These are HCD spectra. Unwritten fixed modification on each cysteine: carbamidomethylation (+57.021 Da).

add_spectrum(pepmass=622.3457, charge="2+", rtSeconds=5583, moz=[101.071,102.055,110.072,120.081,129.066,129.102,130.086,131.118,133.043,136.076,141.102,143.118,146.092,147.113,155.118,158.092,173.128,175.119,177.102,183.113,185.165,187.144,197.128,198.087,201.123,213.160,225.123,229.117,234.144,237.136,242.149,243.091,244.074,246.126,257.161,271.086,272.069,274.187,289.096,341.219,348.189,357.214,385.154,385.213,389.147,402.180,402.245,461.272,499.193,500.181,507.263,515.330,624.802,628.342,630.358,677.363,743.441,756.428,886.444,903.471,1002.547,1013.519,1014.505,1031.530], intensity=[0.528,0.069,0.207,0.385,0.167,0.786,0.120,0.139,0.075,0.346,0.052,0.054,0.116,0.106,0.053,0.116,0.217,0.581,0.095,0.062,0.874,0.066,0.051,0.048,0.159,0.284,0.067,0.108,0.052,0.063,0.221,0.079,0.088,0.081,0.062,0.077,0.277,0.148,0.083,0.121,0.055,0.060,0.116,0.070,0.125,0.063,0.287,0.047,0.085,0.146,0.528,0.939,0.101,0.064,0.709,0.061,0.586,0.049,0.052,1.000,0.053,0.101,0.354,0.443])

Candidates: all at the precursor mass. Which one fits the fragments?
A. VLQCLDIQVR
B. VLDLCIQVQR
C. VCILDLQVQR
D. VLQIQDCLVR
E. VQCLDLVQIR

Which one? A, VLQCLDIQVR. Matched fragment ions of the b and y series: 10 for A, 4 for B, 2 for C, 6 for D and 3 for E.

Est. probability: 0.99
Matched peaks: 175.119 = y1, 274.187 = y2, 402.245 = y3, 515.330 = y4, 630.358 = y5, 743.441 = y6, 903.471 = y7, 1031.530 = y8, 213.160 = b2, 341.219 = b3, 158.092 = y1-NH3, 257.161 = y2-NH3, 886.444 = y7-NH3, 1013.519 = y8-H2O, 1014.505 = y8-NH3, 507.263 = y8-H2O^2, 185.165 = a2, 201.123 = int LD-CO, 229.117 = int LD, 242.149 = int LQ, 289.096 = int QC, 389.147 = int CLD, 402.180 = int LQC, 101.071 = immonium Q, 133.043 = immonium C(cam)